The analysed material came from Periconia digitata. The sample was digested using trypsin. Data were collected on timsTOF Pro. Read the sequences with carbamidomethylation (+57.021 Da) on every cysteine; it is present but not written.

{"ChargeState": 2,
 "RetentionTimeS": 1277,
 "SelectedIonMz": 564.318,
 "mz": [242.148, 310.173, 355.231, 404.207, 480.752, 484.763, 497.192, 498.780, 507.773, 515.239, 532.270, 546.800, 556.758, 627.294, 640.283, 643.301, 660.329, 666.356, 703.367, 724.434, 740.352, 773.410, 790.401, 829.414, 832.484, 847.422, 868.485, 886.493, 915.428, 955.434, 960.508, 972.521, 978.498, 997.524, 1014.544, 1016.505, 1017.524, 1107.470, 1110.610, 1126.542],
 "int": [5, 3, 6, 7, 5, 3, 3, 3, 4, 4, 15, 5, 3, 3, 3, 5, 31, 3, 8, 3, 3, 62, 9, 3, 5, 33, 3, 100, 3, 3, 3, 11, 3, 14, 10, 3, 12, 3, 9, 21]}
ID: LQLLQQAADK
Probability: 0.99
Molecular formula: C49H86N14O16; Cleavages seen: 6 of 9; Protein match: CN hydrolase domain-containing protein (PDIGIT_LOCUS1700, A0A9W4U4I1); Taxon: Periconia digitata
Explained peaks:
404.21: y4
532.27: y5
660.33: y6
773.41: y7
886.49: y8
1014.54: y9
507.77: y9^2+
242.15: b2
355.23: b3
724.43: b6
515.24: y5-NH3
643.30: y6-NH3
868.49: y8-H2O
997.52: y9-NH3
498.78: y9-H2O^2+